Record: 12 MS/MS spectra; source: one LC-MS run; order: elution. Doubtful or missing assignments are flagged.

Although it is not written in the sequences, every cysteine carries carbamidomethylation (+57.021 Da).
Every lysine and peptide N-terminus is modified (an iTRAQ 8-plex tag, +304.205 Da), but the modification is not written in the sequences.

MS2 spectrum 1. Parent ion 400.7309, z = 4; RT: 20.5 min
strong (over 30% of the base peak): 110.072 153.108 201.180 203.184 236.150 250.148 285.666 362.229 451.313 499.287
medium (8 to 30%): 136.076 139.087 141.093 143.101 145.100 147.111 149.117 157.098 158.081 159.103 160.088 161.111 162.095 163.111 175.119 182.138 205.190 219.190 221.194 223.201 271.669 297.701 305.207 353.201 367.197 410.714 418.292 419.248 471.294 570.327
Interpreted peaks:
451.313: y1 +K
362.229: b1 +G
499.287: b2 +H
250.148: b2(2+)
570.327: b3 +A
285.666: b3(2+)
367.197: b4(2+) +Y
410.714: b5(2+) +S
471.294: a2
110.072: immonium H
136.076: immonium Y
Possible sequences:
1. GHAYSVTGAK picked at isotope +1 (confidence 98%)
Formula: C57[13C]14H115N19[15N]2O20
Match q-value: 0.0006
Neutral mass: 1598.894 Da (M+1 peak)

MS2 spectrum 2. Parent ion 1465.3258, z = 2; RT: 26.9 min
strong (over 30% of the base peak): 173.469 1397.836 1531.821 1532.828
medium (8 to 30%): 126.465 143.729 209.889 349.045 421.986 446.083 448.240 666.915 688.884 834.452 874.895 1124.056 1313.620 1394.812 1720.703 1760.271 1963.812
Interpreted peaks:
1531.821: y10
1397.836: b7
834.452: b5-18
1532.828: y10 isotope
Possible sequences:
1. VNNGYKIWHYTGSVLHK picked at isotope +1 (confidence 60%)
2. none of these (confidence 40%)
Neutral mass: 2928.637 Da (M+1 peak)

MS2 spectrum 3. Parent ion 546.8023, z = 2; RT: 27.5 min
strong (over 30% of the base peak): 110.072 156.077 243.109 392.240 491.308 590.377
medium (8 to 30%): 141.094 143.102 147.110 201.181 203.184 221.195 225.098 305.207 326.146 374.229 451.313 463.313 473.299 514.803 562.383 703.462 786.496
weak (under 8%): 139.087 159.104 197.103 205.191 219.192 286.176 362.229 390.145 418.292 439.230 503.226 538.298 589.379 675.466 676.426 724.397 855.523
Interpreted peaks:
156.077: y1 +H
243.109: y2 +S
390.145: y3 +M(ox)
503.226: y4 +L
392.240: b1 +S
491.308: b2 +V
590.377: b3 +V
703.462: b4 +L
225.098: y2-18
326.146: y3-64
439.230: y4-64
473.299: b2-18
786.496: b5-64
463.313: a2
562.383: a3
675.466: a4
514.803: prec-64(2+)
538.298: prec-17(2+)
110.072: immonium H
Possible sequences:
1. SVVLM(ox)SH (confidence 99%)
Formula: C40[13C]7H81N12[15N]O14S
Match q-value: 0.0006
Neutral mass: 1091.590 Da
Specificity: one end was not made by the enzyme

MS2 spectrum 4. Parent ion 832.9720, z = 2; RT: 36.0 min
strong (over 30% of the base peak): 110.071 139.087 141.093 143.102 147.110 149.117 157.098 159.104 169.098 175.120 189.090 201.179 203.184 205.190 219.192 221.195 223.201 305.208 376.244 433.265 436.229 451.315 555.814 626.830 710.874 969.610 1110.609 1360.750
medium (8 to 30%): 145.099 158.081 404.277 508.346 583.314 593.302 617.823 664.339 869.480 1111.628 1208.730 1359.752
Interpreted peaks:
451.315: y1 +K
508.346: y2 +G
593.302: b2 +CQ
664.339: b3 +A
110.071: immonium H
Possible sequences:
1. CQALEHLGK picked at isotope +1 (confidence 30%)
2. QYSIPREAQLR (confidence 15%)
3. none of these (confidence 55%)
Neutral mass: 1663.929 Da (M+1 peak)

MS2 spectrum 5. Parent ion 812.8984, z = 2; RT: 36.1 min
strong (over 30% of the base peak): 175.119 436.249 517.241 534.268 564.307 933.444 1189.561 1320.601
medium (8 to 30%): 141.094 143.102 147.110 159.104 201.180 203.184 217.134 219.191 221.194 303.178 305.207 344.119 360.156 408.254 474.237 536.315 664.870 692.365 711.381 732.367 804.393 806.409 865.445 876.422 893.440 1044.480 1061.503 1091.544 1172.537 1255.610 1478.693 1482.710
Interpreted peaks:
175.119: y1 +R
534.268: y4 +PFD
732.367: y6 +PT
876.422: y8 +GS
933.444: y9 +G
1061.503: y10 +Q
1189.561: y11 +Q
436.249: b1 +M
564.307: b2 +Q
692.365: b3 +Q
806.409: b5 +GG
893.440: b6 +S
1091.544: b8 +PT
517.241: y4-17
1044.480: y10-17
1172.537: y11-17
408.254: a1
536.315: a2
865.445: a6
804.393: prec-17(2+)
360.156: internal PFD
Possible sequences:
1. MQQGGSPTPFDR (confidence 99%)
Formula: C62[13C]7H109N20[15N]O22S
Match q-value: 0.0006
Neutral mass: 1623.782 Da
Specificity: one end was not made by the enzyme

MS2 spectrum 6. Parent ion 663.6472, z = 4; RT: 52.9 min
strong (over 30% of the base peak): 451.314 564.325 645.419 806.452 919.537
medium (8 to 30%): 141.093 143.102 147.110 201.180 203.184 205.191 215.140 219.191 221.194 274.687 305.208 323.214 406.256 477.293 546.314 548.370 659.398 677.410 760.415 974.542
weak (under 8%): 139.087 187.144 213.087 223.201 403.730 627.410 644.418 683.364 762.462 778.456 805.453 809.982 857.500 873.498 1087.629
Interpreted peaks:
451.314: y1 +K
548.370: y2 +P
274.687: y2(2+)
645.419: y3 +P
323.214: y3(2+)
857.500: y5 +PD
809.982: y9(2+)
1087.629: y14(2+)
406.256: b1 +T
477.293: b2 +A
564.325: b3 +S
677.410: b4 +I
806.452: b5 +E
919.537: b6 +I
627.410: y3-18
546.314: b3-18
659.398: b4-18
778.456: a5
187.144: internal IT-28
213.087: internal PD
215.140: internal IT
762.462: internal TLDK
Possible sequences:
1. TASIEIITLDKPDPPK picked at isotope +1 (confidence 99%)
Formula: C99[13C]21H204N27[15N]3O35
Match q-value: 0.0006
Neutral mass: 2650.560 Da (M+1 peak)

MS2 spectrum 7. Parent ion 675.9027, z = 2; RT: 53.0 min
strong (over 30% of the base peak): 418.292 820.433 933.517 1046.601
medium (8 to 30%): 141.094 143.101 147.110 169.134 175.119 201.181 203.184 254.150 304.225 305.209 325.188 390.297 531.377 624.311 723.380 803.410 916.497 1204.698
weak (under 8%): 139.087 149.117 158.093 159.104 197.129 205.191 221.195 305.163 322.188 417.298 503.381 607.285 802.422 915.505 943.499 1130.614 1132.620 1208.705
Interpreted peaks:
175.119: y1 +R
322.188: y2 +F
624.311: y6
723.380: y7 +V
820.433: y8 +P
933.517: y9 +L
531.377: b2 +IL
158.093: y1-17
305.163: y2-17
607.285: y6-17
802.422: y8-18
803.410: y8-17
915.505: y9-18
916.497: y9-17
169.134: internal PV-28
197.129: internal PV
254.150: internal PVG
325.188: internal PVGA
Possible sequences:
1. ILPVGASSFR (confidence 99%)
Formula: C55[13C]7H103N16[15N]O16
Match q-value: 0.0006
Neutral mass: 1349.791 Da
Specificity: one end was not made by the enzyme

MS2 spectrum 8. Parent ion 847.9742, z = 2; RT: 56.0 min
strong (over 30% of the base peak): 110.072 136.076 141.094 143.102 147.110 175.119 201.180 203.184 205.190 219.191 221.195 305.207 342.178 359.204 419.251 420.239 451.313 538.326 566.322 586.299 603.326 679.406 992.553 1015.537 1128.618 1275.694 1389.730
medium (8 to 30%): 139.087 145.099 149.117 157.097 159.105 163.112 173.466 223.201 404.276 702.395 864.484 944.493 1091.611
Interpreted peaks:
175.119: y1 +R
359.204: y3 +PS
603.326: y5 +PF
702.395: y6 +V
944.493: y8 +NQ
1015.537: y9 +A
1128.618: y10 +L
1275.694: y11 +F
419.251: b1 +N
566.322: b2 +F
679.406: b3 +L
864.484: b5 +AN
992.553: b6 +Q
1091.611: b7 +V
342.178: y3-17
586.299: y5-17
538.326: a2
Possible sequences:
1. NFLANQVPFPSR picked at isotope +1 (confidence 99%)
Formula: C71[13C]7H120N21[15N]O20
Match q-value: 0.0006
Neutral mass: 1693.934 Da (M+1 peak)

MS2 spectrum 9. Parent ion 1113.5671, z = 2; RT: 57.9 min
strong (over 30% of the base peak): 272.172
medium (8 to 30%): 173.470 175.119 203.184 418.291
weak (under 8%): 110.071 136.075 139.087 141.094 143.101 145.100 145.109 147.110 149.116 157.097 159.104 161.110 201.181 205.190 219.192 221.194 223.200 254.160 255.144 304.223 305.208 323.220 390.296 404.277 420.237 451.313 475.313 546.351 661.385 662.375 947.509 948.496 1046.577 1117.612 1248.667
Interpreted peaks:
175.119: y1 +R
272.172: y2 +P
418.291: b1 +I
475.313: b2 +G
546.351: b3 +A
661.385: b4 +D
947.509: b7 +GTQ
1046.577: b8 +V
1117.612: b9 +A
1248.667: b10 +M
254.160: y2-18
255.144: y2-17
390.296: a1
Possible sequences:
1. IGADGTQVAMVQFTDDPR picked at isotope +1 (confidence 98%)
Formula: C88[13C]7H153N26[15N]O32S
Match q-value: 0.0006
Neutral mass: 2225.120 Da (M+1 peak)

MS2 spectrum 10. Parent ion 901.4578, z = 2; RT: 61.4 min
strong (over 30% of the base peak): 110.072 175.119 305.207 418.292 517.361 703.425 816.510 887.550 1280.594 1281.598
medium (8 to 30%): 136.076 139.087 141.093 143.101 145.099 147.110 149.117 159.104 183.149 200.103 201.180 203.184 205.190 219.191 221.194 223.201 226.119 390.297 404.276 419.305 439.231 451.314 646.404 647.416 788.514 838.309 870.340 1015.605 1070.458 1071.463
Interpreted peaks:
175.119: y1 +R
439.231: y3 +YT
136.076: immonium Y
Possible sequences:
1. NWDDVLTVDYTR picked at isotope +1 (confidence 25%)
2. VLEGETARFCCR (confidence 15%)
3. none of these (confidence 60%)
Neutral mass: 1800.901 Da (M+1 peak)

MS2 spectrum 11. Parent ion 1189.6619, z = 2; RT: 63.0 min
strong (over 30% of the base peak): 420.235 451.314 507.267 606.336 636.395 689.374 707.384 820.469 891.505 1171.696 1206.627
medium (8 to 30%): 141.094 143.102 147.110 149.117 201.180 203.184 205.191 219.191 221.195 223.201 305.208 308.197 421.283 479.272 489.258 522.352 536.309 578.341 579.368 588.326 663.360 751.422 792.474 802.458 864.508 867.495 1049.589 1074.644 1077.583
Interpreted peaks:
451.314: y1 +K
522.352: y2 +A
579.368: y3 +G
636.395: y4 +G
751.422: y5 +D
864.508: y6 +I
1074.644: y8 +PL
1171.696: y9 +P
420.235: b1 +D
507.267: b2 +S
606.336: b3 +V
707.384: b4 +T
820.469: b5 +L
891.505: b6 +A
1077.583: b7 +W
1206.627: b8 +E
489.258: b2-18
588.326: b3-18
689.374: b4-18
802.458: b5-18
479.272: a2
578.341: a3
792.474: a5
1049.589: a7
308.197: internal PPL
536.309: internal PPLID
Possible sequences:
1. DSVTLAWEPPLIDGGAK picked at isotope +1 (confidence 99%)
Formula: C94[13C]14H173N25[15N]2O32
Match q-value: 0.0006
Neutral mass: 2377.309 Da (M+1 peak)

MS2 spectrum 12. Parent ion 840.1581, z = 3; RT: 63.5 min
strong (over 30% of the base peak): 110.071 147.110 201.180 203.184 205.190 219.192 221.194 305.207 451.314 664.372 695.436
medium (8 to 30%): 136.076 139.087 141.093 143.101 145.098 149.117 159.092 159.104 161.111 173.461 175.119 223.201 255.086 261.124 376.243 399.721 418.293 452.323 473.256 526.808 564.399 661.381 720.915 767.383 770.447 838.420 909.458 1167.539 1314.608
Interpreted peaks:
451.314: y1 +K
526.808: b4(2+)
664.372: b6(2+) +FQ
720.915: b7(2+) +L
770.447: b8(2+) +V
Possible sequences:
1. EKGEFQLVLDALDK picked at isotope +1 (confidence 75%)
2. none of these (confidence 25%)
Neutral mass: 2517.452 Da (M+1 peak)

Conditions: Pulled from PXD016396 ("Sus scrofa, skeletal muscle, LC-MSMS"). Sample source (organism): Sus scrofa domesticus. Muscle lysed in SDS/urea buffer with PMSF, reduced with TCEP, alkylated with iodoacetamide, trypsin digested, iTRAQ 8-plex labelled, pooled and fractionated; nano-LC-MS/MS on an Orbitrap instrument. Digest: trypsin. Measured on Orbitrap Fusion (HCD).